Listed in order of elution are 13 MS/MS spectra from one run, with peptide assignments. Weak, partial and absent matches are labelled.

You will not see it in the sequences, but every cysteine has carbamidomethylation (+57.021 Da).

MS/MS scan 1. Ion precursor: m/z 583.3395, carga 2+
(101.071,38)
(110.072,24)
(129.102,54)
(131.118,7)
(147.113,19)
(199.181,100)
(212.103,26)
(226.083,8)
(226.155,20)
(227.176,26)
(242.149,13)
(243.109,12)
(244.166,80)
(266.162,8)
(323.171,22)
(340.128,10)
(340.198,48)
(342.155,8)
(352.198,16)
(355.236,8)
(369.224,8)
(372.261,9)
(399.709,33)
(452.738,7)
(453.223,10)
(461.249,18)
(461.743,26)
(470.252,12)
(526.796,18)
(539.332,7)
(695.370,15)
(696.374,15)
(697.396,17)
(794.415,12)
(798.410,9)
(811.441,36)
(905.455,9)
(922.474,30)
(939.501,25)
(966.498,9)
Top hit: LLQNNPNKPK
Confidence: confident
Also possible: nothing close
Mass error: +2.5 ppm | Source protein: Nucleoside diphosphate kinase 6 (CHLRE_16g654300v5, Q69B19) | Protein positions: 192-201 | Organism: Chlamydomonas reinhardtii
Peak identities:
a2+	199.181
y2+	244.166
y1-H2O+	129.102
internal-PNK	340.198
imm Q	101.071
y7+	811.441
y8-NH3+	922.474
internal-NP	212.103
y8-NH3++	461.743
b2+	227.176
y8+	939.501
y2-H2O+	226.155
y1+	147.113
y9++	526.796
y6+	697.396
internal-LQ	242.149
y8++	470.252
internal-QN	243.109
b7+	794.415
y3+	372.261
b3+	355.236

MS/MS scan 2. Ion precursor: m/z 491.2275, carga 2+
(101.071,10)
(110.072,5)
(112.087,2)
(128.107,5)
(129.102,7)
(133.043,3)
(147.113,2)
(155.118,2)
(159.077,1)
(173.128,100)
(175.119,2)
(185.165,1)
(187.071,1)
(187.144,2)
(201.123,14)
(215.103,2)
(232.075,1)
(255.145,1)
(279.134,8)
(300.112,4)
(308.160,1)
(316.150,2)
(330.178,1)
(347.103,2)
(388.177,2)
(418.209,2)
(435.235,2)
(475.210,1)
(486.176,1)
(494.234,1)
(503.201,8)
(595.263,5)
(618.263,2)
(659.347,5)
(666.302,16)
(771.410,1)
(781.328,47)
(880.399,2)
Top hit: TVDACRPY
Confidence: confident
Also possible: nothing close
Mass error: +1.9 ppm
Peak identities:
a2+	173.128
y6+	781.328
y5+	666.302
b2+	201.123
y2+	279.134
internal-DACR	503.201
y4+	595.263
imm C(cam)	133.043
b3+	316.150
y3-NH3+	418.209
internal-ACR	388.177
y3+	435.235
internal-VD	215.103
internal-DAC	347.103
y7+	880.399
imm R-NH3	112.087
internal-DA-CO	159.077
internal-DA	187.071
internal-AC	232.075

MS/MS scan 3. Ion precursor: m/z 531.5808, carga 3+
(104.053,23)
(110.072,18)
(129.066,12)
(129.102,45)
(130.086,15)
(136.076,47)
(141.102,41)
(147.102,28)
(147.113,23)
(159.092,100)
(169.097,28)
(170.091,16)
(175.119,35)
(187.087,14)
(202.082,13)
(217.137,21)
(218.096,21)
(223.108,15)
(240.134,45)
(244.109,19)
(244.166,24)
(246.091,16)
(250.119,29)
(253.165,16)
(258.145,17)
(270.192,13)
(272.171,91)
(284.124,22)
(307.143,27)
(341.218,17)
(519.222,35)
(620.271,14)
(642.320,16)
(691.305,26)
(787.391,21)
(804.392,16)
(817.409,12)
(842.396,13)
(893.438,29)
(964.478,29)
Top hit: AGWYSNADSGTHTPK via the M+1 peak
Confidence: leaning
Also possible: nothing close
Peak identities:
imm W	159.092
imm Y	136.076
y1-H2O+	129.102
y2+	244.166
y1+	147.113
imm H	110.072
y1-NH3+	130.086
y8+	842.396
b2+	129.066

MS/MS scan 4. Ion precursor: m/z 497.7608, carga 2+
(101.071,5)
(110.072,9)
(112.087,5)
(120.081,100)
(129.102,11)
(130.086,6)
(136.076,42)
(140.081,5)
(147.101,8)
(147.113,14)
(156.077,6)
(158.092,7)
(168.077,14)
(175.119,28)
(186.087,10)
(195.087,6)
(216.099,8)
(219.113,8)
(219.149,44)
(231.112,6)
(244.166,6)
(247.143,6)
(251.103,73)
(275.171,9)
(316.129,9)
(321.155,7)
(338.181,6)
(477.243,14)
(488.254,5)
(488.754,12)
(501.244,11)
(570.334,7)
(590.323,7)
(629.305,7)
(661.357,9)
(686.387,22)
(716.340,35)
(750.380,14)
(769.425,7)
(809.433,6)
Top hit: QGFALNTSR via the M+1 peak
Confidence: confident
Also possible: nothing close
Source protein: Uncharacterized protein (CHLRE_11g468900v5, A0A2K3D867) | Protein positions: 525-533 | Organism: Chlamydomonas reinhardtii
Peak identities:
imm F	120.081
y1+	175.119
b2-H2O+	168.077
y4+	477.243
parent-NH3++	488.754
b2+	186.087
b3-NH3+	316.129
y6+	661.357
a2+	158.092
y5+	590.323
a1+	101.071
parent-H2O++	488.254
imm R-NH3	112.087

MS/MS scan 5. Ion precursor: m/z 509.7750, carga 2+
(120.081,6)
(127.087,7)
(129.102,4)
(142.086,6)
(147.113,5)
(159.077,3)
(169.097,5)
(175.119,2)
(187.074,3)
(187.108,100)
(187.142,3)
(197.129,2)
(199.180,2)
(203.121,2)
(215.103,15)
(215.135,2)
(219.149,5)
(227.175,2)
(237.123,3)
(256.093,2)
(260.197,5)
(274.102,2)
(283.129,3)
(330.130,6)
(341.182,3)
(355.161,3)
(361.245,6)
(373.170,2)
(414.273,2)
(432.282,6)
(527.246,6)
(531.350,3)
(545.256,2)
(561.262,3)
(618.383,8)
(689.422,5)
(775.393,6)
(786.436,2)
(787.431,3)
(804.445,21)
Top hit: DVN[+0.9840]ASVATIK
Confidence: confident
Also possible: nothing close
Mass error: +1.2 ppm
Peak identities:
a2+	187.108
y8+	804.445
b2+	215.103
y6+	618.383
y4+	432.282
y3+	361.245
b3+	330.130
y1+	147.113
y7+	689.422
y2+	260.197
y1-H2O+	129.102
internal-AS	159.077
y5+	531.350
y8-H2O+	786.436
internal-N[+0.9840]AS-H2O	256.093
internal-N[+0.9840]AS	274.102
internal-VN[+0.9840]AS	373.170
y4-H2O+	414.273

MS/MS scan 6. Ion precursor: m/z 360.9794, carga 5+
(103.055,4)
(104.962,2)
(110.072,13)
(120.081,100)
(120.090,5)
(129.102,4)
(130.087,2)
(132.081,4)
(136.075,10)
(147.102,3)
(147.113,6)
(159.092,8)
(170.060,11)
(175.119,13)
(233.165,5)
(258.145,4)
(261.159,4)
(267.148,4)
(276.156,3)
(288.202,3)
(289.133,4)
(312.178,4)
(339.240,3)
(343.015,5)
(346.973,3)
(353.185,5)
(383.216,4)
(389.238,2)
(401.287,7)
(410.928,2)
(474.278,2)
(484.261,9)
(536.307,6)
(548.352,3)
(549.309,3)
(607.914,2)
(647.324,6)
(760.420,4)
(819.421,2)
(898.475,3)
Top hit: LFFNDEHHLYTAHR via the M+1 peak
Confidence: confident
Also possible: nothing close
Source protein: NACHT domain-containing protein (CHLRE_17g723450v5, A0A2K3CQG1) | Protein positions: 765-778 | Organism: Chlamydomonas reinhardtii
Peak identities:
imm F	120.081
y1+	175.119
imm H	110.072
imm Y	136.075
y4+	484.261
y5+	647.324
a2+	233.165
y2+	312.178
y3+	383.216
b2+	261.159

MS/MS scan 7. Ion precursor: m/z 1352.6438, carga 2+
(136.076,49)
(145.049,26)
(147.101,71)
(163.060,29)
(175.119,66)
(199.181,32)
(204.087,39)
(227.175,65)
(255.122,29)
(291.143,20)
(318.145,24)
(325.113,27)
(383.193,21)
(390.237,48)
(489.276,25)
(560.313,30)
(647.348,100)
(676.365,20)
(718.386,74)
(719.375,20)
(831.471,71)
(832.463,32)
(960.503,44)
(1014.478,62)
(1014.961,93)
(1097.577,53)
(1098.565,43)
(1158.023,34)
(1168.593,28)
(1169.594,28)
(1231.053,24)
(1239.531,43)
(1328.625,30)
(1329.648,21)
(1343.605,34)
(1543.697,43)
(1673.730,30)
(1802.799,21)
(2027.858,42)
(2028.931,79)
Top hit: LLYATNPEEESQ[+0.9840]CAHELASASQVR
Confidence: leaning
Also possible: LLYATNPEEESQCAHELASASQVR via the M+1 peak - doubtful
The extra dalton could be deamidation or an isotope peak.
Peak identities under the best match:
y6+	647.348
y18++	1014.961
y18+	2028.931
y7+	718.386
y8+	831.471
y1+	175.119
b2+	227.175
b9-NH3+	1014.478
y10+	1097.577
imm Y	136.076
b3+	390.237
y9+	960.503
y22++	1239.531
y21++	1158.023
parent-H2O++	1343.605
a2+	199.181
y15+	1673.730
y5+	560.313
y12+	1328.625
y11+ 13C	1169.594
y11+	1168.593
y4+	489.276
y22-NH3++	1231.053
y16+	1802.799
b6+	676.365

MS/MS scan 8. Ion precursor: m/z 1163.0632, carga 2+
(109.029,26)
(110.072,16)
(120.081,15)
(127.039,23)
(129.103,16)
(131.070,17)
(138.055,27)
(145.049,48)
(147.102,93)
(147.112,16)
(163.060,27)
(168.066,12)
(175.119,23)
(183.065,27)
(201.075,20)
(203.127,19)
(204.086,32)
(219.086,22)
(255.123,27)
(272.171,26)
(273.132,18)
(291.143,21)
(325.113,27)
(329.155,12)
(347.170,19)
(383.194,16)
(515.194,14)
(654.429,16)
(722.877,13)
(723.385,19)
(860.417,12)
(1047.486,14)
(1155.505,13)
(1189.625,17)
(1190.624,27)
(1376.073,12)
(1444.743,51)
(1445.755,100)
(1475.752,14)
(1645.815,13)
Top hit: EGCSVFAQPGTPEHGDLGVIPR via the M+2 peak
Confidence: tentative
Also possible: nothing close
Peak identities:
y14+ 13C	1445.755
y14+	1444.743
y11+ 13C	1190.624
y2+	272.171
y1+	175.119
y14++ 13C	723.385
y11+	1189.625
imm H	110.072
y6+	654.429
imm F	120.081
b5-H2O+	515.194
y14++	722.877

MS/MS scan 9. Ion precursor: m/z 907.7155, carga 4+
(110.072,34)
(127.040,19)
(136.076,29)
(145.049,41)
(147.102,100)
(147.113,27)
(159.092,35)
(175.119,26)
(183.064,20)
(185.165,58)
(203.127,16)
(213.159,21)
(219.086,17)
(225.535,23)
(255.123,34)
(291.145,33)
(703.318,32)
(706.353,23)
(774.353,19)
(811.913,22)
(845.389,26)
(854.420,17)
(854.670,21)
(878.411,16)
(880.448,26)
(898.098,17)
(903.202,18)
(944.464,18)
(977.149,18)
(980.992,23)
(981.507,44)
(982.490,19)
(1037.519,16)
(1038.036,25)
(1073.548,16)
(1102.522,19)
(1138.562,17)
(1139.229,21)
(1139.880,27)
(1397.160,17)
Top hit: VLN[+0.9840]GTIVHTGGATEMAITTHHTVERPMMPPGTIR via the M+1 peak
Confidence: tentative
Also possible: nothing close
Peak identities:
a2+	185.165
y9-H2O+	981.507
imm H	110.072
y1+	175.119
y17++	980.992
y32++++ 13C	854.670
b2+	213.159
y9-NH3+	982.490
parent-NH3++++	903.202
y27+++	977.149
y20++	1138.562
y32++++	854.420
y18++	1037.519

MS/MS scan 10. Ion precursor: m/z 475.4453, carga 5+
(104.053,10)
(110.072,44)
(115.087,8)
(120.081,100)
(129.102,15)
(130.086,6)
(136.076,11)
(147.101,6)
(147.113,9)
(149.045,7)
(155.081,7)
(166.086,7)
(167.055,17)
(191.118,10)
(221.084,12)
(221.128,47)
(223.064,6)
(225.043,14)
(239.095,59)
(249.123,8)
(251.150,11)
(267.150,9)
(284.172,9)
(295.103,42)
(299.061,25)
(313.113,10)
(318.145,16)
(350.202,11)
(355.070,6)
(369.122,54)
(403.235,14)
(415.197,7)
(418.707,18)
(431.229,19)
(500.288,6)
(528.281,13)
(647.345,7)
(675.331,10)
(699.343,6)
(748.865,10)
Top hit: LPGYPVTFFAEEHHVYSLHK via the M+2 peak
Confidence: fairly confident
Also possible: nothing close
Source protein: Nephrocystin 3-like N-terminal domain-containing protein (CHLRE_01g039500v5, A0A2K3E799) | Protein positions: 651-670 | Organism: Chlamydomonas reinhardtii
Peak identities:
imm F	120.081
imm H	110.072
b4+	431.229
internal-PGY	318.145
y1-H2O+	129.102
a4+	403.235
b5+	528.281
imm Y	136.076
y12++	748.865
y11++	675.331
y2+	284.172
y1+	147.113
internal-PGYP	415.197
y5+	647.345
a5+	500.288
y1-NH3+	130.086

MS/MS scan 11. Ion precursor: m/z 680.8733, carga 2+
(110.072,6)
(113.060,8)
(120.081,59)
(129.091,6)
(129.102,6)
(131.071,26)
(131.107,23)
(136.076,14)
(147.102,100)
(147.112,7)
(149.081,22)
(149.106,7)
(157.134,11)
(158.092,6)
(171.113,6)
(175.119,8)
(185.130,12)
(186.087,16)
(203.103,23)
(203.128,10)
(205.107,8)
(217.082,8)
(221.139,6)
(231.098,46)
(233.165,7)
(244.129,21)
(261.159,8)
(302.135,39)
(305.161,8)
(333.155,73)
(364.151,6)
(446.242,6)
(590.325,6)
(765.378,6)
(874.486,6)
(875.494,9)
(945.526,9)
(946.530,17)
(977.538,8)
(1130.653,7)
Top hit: TEAIAALESDLVK via the M+1 peak
Confidence: leaning
Also possible: nothing close
Peak identities:
b2+	231.098
b3+	302.135
a2+	203.103
y9+ 13C	946.530
y8+ 13C	875.494
y9+	945.526
y1+	147.112
y8+	874.486
y1-H2O+	129.102

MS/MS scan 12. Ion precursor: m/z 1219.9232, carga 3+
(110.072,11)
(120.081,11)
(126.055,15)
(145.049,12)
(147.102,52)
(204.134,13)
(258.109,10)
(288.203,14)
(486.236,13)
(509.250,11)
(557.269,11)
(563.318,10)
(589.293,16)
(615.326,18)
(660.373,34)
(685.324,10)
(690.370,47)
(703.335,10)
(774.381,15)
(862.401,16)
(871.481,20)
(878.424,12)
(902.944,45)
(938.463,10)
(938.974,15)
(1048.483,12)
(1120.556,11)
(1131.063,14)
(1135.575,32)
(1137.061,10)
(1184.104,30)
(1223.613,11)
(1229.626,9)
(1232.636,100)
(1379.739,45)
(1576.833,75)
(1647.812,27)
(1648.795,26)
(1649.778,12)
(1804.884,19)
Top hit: AEQGFGLACCVPPPPSLAPPPPRPDTAATDAGAADGK via the M+1 peak
Confidence: fairly confident
Also possible: nothing close
Source protein: Uncharacterized protein (CHLRE_01g029350v5, A0A2K3E6N2) | Protein positions: 551-587 | Organism: Chlamydomonas reinhardtii
Peak identities:
y26++	1232.636
y19++	902.944
y24++	1135.575
y25++	1184.104
y19+	1804.884
y7+	589.293
b8+	774.381
y2+	204.134
y12+	1048.483
imm F	120.081
y26-H2O++	1223.613
b7+	703.335
internal-AAD	258.109
y20++	938.463
internal-PPPSLA	563.318
b7-H2O+	685.324

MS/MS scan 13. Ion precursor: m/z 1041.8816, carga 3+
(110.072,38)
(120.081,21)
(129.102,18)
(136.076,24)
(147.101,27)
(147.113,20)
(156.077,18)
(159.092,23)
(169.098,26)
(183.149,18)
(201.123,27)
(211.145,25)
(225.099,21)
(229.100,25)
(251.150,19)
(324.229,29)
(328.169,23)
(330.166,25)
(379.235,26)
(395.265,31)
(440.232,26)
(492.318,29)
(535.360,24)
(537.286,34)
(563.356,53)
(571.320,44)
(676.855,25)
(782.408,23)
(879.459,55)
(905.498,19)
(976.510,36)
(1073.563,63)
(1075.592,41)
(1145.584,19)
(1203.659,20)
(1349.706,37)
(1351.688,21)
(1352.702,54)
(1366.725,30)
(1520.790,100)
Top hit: RPEELVLNSPDVPMVTTVAPPPPPEPTGGK via the M+2 peak
Confidence: tentative
Also possible: nothing close
Peak identities:
y11+	1073.563
y9+	879.459
b12+	1349.706
y10+	976.510
y11++	537.286
y9++	440.232
internal-VPM	328.169
y8+	782.408
y1+	147.113
y1-H2O+	129.102

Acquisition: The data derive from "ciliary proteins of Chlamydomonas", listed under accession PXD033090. Source organism: Chlamydomonas reinhardtii. The study asks how different transition zone proteins control the protein composition of cilia in Chlamydomonas reinhardtii. Cilia were isolated from wild type and three transition zone mutants (tctn1, cep290, nphp4) and profiled by label-free proteomics. Sample details: strain: 21gr (CC-1690, mt+); genotype: wild type; material: cilia. Digestion was done with trypsin. MS/MS on Q Exactive HF, fragmentation by HCD.